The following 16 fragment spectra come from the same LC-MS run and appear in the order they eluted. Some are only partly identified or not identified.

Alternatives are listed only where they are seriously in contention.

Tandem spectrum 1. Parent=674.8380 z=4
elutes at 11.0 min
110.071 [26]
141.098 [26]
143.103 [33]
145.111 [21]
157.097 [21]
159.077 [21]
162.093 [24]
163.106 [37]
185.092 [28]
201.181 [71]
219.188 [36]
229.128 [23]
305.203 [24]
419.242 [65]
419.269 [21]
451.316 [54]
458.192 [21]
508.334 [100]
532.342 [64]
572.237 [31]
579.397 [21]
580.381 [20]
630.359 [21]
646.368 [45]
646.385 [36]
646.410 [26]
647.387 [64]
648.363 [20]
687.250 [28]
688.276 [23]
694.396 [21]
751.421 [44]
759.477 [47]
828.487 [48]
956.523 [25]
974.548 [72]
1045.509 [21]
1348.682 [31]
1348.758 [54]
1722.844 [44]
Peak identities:
ion	m/z
y1	451.316
y2	508.334
b2	532.342
b3	646.385
y4	694.396
y5	751.421
b4	759.477
b5-18	828.487
b6	974.548
precursor^2	1348.682
Possible identities:
- (itraq8)-NLNISQPSGSQDDPSTGN(deam)AGK(itraq8), probability 85%

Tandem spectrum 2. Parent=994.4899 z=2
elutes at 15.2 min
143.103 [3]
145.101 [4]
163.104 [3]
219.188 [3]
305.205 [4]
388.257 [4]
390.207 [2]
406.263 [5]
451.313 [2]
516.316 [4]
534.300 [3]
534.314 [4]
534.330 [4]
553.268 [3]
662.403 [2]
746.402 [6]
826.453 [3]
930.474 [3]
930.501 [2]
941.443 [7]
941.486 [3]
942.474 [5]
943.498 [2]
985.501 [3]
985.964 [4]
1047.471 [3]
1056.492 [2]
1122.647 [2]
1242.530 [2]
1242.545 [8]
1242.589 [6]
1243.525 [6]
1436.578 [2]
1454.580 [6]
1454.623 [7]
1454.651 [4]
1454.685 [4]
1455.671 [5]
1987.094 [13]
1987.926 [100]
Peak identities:
ion	m/z
y4	390.207
b1	406.263
b2-18	516.316
b2	534.314
y5	553.268
b4	746.402
y9	941.443
precursor-17^2	985.964
b7	1047.471
y10	1056.492
y12	1242.545
y14	1454.623
precursor	1987.926
Possible identities:
- (itraq8)-TQPN(deam)GEDMGSLYSAGR, probability 90%

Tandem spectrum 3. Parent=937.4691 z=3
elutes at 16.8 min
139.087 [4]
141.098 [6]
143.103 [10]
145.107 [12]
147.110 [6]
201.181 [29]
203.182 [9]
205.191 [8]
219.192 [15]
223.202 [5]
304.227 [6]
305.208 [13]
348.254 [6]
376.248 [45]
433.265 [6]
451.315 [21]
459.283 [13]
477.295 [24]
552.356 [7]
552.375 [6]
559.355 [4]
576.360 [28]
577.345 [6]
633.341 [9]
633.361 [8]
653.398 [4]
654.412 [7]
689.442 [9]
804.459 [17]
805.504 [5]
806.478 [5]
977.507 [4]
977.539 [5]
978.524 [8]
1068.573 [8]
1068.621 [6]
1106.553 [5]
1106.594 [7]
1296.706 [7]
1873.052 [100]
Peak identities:
ion	m/z
b3	633.341
Possible identities:
- (itraq8)-DVNPAGGGASGVGNGTGDTFEGSQVVR as its M+1 isotope, probability 25%
- (itraq8)-DVNPAGGGASGVGN(deam)GTGDTFEGSQVVR, probability 20%
- (itraq8)-VSSVQSC(cam)SRC(cam)C(cam)ASSRNNNK(itraq8) as its M+1 isotope, probability 10%

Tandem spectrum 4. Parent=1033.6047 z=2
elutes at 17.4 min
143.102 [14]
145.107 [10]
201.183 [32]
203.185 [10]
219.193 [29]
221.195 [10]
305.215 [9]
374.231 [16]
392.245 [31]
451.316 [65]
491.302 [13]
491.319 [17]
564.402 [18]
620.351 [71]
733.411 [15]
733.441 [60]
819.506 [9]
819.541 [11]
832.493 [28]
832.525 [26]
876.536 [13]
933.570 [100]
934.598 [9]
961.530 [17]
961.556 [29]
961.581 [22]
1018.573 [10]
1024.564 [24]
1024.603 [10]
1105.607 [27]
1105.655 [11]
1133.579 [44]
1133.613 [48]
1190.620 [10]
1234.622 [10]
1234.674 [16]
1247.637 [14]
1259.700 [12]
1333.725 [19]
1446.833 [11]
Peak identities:
ion	m/z
whole tag	305.215
b1	392.245
y1	451.316
b2	491.319
y2	564.402
b3	620.351
b4	733.441
b5	832.493
y6	876.536
y7	933.570
b6	961.556
b7	1018.573
precursor-18^2	1024.564
y9	1105.607
b8	1133.613
b9	1190.620
y10	1234.674
b10	1247.637
y11	1333.725
y12	1446.833
Possible identities:
- (itraq8)-SVEIVEGN(deam)GGPGTIK(itraq8), probability 90%

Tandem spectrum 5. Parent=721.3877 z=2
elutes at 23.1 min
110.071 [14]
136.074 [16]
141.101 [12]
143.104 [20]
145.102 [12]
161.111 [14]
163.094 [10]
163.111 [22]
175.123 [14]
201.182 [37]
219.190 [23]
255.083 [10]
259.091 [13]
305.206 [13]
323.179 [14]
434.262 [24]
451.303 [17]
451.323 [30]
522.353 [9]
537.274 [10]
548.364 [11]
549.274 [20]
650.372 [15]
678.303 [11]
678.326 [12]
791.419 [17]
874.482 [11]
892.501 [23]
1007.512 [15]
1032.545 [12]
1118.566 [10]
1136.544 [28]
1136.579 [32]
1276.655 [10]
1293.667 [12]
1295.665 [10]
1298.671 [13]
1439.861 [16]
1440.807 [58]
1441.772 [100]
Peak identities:
ion	m/z
Imm-Y	136.074
b1	434.262
y4	537.274
b2	549.274
y5	650.372
b3	678.326
b4	791.419
y7-18	874.482
y7	892.501
y8	1007.512
b6	1032.545
Possible identities:
- (itraq8)-EDEILQYAR as its M+1 isotope, probability 99%

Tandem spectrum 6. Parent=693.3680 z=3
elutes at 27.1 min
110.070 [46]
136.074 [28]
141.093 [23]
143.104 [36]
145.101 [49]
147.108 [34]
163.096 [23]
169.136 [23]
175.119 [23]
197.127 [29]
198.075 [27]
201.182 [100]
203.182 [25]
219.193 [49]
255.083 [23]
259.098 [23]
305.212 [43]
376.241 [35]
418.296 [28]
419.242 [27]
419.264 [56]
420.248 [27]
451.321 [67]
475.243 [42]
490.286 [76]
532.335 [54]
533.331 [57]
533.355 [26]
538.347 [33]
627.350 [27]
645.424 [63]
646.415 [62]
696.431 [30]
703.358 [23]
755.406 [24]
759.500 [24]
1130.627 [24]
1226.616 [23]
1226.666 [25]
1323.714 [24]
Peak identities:
ion	m/z
Imm-H	110.070
y1	175.119
whole tag	305.212
y3	475.243
b2	490.286
b3	627.350
y5	703.358
b4	755.406
y10	1226.666
y11	1323.714
Possible identities:
- (itraq8)-ANHQPPVLVDLDWNR, probability 98%

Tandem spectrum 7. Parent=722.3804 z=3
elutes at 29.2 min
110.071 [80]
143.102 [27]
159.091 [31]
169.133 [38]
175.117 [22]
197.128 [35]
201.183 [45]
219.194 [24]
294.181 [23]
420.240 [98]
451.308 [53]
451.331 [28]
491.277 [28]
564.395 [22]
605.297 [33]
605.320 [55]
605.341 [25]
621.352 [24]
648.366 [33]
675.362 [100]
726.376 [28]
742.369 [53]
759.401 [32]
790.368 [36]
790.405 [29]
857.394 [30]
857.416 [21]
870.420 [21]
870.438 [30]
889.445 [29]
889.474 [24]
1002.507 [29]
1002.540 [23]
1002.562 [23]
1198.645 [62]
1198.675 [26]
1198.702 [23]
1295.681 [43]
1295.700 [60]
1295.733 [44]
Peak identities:
ion	m/z
Imm-H	110.071
Imm-W	159.091
int(PV-28)	169.133
y1	175.117
int(PV)	197.128
int(PPV)	294.181
b1	420.240
b2	491.277
b3	605.320
y11^2	648.366
y5	675.362
b4	742.369
b5	870.438
y7	889.445
y8	1002.540
y10	1198.645
y11	1295.700
Possible identities:
- (itraq8)-N(deam)ANHQPPVLVDLSWNR, probability 99%

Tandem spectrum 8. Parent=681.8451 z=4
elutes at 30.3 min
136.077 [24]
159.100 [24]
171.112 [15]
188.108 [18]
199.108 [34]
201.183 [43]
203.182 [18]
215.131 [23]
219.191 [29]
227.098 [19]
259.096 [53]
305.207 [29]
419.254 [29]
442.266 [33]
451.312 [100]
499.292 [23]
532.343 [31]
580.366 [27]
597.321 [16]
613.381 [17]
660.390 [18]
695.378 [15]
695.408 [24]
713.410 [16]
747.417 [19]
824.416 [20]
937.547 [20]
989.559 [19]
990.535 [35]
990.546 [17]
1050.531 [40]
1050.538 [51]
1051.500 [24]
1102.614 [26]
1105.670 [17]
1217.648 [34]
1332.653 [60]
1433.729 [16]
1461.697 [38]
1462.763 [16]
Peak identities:
ion	m/z
whole tag	305.207
b1	442.266
y1	451.312
b2	499.292
y2	580.366
y3	695.378
b4-18	695.408
b4	713.410
y4	824.416
y6	1050.531
b7	1102.614
b8	1217.648
b9	1332.653
b10	1461.697
Possible identities:
- (itraq8)-HGITFELDDELVPEEDEK(itraq8) as its M+1 isotope, probability 99%

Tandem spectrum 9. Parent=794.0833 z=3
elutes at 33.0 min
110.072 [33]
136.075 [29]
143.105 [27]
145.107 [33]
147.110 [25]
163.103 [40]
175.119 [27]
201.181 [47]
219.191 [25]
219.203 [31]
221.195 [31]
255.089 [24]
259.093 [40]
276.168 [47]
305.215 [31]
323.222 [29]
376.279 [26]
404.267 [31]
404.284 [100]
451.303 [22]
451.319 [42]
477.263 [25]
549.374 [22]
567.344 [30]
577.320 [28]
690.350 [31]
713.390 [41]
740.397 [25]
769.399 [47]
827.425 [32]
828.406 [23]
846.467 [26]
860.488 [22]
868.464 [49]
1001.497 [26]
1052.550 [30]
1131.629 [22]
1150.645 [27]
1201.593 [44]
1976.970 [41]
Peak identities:
ion	m/z
Imm-H	110.072
y1	175.119
y2	276.168
whole tag	305.215
a1	376.279
b1	404.284
y6	690.350
b16^2	1052.550
y10	1201.593
Possible identities:
- (itraq8)-VPIDSNTFFQVHGELDTR as its M+1 isotope, probability 65%
- (itraq8)-VPIDSN(deam)TFFQVHGELDTR, probability 5%
The 1 Da shift has two readings: isotope or deamidation.

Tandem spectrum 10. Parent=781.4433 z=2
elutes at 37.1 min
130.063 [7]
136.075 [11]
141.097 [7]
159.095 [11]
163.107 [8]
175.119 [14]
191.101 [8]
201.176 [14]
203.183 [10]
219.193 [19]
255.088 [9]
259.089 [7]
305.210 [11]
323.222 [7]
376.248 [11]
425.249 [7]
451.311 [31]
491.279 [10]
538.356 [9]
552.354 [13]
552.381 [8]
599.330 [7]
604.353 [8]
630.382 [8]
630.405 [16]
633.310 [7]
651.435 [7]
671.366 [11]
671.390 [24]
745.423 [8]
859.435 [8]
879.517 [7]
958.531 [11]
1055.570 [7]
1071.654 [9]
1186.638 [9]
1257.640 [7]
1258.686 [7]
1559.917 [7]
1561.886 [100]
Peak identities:
ion	m/z
y1	175.119
whole tag	305.210
b1	376.248
b2	491.279
b3	604.353
y6	630.382
y7	745.423
y9	958.531
y11	1186.638
precursor	1561.886
Possible identities:
- (itraq8)-ADLVNN(deam)LGTIAR, probability 90%
- (itraq8)-ADLVN(deam)NLGTIAR, probability 5%
The peaks do not settle the modification site.

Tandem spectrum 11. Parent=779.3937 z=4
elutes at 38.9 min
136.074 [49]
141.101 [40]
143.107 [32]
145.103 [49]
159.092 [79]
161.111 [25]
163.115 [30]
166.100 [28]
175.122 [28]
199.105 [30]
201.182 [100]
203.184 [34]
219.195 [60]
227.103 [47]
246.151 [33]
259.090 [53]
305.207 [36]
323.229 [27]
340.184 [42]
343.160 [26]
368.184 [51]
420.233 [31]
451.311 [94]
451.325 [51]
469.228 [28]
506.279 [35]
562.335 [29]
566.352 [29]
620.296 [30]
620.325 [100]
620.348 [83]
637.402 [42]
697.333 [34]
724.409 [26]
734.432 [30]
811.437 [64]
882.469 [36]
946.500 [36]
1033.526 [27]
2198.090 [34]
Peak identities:
ion	m/z
whole tag	305.207
int(PEI)	340.184
y1	451.325
int(PEIE)	469.228
b2	506.279
y2-18	562.335
b3	620.325
y3-17	620.348
int(PEIEEV)	697.333
y4	724.409
y5	811.437
y6	882.469
y17^2	1033.526
Possible identities:
- (itraq8)-SNNPLDTATPEIEEVSEVASSGEK(itraq8) as its M+3 isotope, probability 90%

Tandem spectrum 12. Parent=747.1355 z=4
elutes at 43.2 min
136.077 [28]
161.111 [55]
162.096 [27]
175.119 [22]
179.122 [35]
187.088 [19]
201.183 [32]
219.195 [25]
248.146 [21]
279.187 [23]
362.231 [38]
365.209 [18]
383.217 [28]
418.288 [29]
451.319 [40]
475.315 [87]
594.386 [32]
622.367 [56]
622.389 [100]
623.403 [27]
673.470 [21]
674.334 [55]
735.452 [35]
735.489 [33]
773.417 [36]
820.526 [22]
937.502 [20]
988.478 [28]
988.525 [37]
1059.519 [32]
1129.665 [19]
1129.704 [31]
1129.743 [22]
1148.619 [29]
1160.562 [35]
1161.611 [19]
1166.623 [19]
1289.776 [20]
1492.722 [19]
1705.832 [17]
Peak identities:
ion	m/z
Imm-Y	136.077
y1	175.119
b1	362.231
y3	383.217
b2	475.315
a3	594.386
b3	622.389
y5	674.334
b4	735.452
y6	773.417
y8	988.478
y9	1059.519
b8-18	1148.619
y10	1160.562
b8	1166.623
y15	1705.832
Possible identities:
- (itraq8)-GLFISDQTLLTDSETASQVYQHAR as its M+1 isotope, probability 99%

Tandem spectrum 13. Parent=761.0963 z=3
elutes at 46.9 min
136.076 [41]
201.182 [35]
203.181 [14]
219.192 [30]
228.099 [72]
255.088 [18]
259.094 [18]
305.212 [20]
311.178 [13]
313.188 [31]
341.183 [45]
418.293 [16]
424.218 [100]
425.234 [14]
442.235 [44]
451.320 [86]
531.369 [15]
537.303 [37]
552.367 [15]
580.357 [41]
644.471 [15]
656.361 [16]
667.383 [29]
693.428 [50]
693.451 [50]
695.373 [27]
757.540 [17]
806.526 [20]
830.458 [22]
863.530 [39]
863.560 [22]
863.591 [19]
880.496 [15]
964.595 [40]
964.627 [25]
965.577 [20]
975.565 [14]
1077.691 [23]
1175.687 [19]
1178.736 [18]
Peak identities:
ion	m/z
Imm-Y	136.076
whole tag	305.212
b1	418.293
y1	451.320
b3	644.471
y3	667.383
b4	757.540
y4	830.458
b8	1175.687
Possible identities:
- (itraq8)-LLLITN(deam)SDYLYTDK(itraq8), probability 90%

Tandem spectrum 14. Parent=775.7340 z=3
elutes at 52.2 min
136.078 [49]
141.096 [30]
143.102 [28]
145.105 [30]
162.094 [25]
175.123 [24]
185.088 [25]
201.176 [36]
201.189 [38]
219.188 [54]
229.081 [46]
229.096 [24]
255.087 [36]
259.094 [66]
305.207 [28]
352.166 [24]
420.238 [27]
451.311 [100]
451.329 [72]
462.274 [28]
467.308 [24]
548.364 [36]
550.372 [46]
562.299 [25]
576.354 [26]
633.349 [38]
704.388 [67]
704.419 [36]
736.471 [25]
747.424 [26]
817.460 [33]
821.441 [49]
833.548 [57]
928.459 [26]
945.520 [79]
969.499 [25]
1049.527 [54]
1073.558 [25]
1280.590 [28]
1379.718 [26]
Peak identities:
ion	m/z
y4	462.274
b3	633.349
b4	704.388
b5	817.460
b6	945.520
y9	1049.527
y11	1280.590
Possible identities:
- (itraq8)-QEAALQVC(cam)ADLMDLSISR as its M+1 isotope, probability 85%

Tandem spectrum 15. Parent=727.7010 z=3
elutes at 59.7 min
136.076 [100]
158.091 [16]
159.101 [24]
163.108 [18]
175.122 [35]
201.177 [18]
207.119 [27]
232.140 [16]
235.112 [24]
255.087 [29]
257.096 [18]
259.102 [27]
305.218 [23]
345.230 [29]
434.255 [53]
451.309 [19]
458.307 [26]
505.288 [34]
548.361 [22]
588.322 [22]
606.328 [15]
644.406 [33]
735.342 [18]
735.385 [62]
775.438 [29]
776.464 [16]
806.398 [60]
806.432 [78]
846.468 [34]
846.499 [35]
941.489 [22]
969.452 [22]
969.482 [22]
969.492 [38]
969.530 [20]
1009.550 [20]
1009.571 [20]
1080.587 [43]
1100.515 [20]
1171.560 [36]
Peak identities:
ion	m/z
Imm-Y	136.076
y1-17	158.091
y1	175.122
y2	232.140
y3	345.230
b1	434.255
y4	458.307
b2	505.288
b3-18	588.322
b3	606.328
y6	644.406
b4	735.385
y7	775.438
b5	806.432
y8	846.499
a6	941.489
b6	969.482
y9	1009.550
y10	1080.587
b7	1100.515
b8	1171.560
Possible identities:
- (itraq8)-EATEAYMAYAMSVLLGR as its M+1 isotope, probability 99%

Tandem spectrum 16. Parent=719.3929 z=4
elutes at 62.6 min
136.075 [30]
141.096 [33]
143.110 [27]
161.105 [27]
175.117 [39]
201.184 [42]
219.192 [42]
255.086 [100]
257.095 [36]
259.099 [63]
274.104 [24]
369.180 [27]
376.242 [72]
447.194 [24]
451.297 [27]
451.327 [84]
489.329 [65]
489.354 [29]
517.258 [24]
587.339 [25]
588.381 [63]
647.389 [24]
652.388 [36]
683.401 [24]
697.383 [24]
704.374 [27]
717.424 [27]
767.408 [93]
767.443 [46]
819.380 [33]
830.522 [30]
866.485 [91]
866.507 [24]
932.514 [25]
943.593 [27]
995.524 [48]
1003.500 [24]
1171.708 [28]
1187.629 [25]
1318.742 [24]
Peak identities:
ion	m/z
Imm-Y	136.075
y1	451.327
b2	489.329
y2	588.381
b3	652.388
y3	717.424
b5	866.485
y5	943.593
b6	995.524
y7	1171.708
y8	1318.742
Possible identities:
- (itraq8)-AIYDVEEATSTAFDIILEHK(itraq8) as its M+1 isotope, probability 99%

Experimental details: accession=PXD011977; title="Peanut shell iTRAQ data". Species: Arachis hypogaea. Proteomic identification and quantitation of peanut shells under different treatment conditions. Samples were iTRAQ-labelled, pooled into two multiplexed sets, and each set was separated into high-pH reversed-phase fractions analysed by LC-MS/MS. Sample conditions: run type: fraction series; material: shell; extract: high-pH reversed-phase peptide fraction; itraq channels: mixed treatment conditions. Digestion was done with trypsin. What were the spectra measured on? TripleTOF 5600.